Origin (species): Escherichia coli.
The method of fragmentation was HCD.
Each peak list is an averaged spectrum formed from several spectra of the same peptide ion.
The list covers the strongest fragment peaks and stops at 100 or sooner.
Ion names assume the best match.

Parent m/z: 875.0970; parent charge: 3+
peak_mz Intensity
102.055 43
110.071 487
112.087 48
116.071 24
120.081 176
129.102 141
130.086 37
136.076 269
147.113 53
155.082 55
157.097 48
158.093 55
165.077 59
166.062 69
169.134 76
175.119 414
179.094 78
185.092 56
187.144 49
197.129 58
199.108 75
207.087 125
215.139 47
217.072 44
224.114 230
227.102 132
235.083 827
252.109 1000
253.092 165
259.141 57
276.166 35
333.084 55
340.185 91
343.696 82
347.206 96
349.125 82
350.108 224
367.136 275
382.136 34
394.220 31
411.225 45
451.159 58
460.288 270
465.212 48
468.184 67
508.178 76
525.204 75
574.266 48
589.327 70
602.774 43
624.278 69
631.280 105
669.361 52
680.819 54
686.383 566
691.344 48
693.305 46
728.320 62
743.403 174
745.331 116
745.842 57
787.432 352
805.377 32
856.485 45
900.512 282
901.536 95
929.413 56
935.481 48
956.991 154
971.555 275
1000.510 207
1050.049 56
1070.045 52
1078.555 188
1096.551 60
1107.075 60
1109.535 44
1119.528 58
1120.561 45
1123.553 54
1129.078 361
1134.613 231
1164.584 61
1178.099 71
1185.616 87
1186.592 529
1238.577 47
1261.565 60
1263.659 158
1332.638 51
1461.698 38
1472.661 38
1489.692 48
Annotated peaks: 102.06 (Imm-E), 110.07 (Imm-H), 112.09 (Imm-R-17), 120.08 (Imm-F), 129.10 (internal GV-28), 136.08 (Imm-Y), 157.10 (internal GV), 158.09 (y1-17), 169.13 (internal PV-28), 175.12 (y1), 185.09 (internal SP), 187.14 (internal IT-28), 197.13 (internal PV), 199.11 (internal TP), 215.14 (internal IT), 224.11 (a2), 227.10 (internal PE), 235.08 (b2-17), 252.11 (b2), 259.14 (y2-17), 276.17 (y2), 340.19 (internal PEI), 343.70 (y6^2+), 347.21 (y3), 394.22 (y7^2+), 411.23 (internal PEIA), 460.29 (y4), 465.21 (b9^2+), 574.27 (b11^2+), 589.33 (y5), 602.77 (b12^2+), 631.28 (b13^2+), 669.36 (y6-17), 680.82 (b14^2+), 686.38 (y6), 745.33 (b15^2+), 745.84 (b15^2+ isotope), 787.43 (y7), 900.51 (y8), 929.41 (b9), 971.56 (y9), 1134.61 (y10), 1178.10 (y23-17^2+), 1186.59 (y23^2+), 1261.57 (b13), 1263.66 (y11), 1472.66 (b15-17), 1489.69 (b15)
Peptide call: NHDTGVSPVFAGGVEYAITPEIATR plus a sodium ion in place of a proton (+21.982 Da), site not determined
Match confidence: confident, 99%
Source protein: Outer membrane protein A (ompA, P0A910)
Residues: 135-159
Protein's organism: Escherichia coli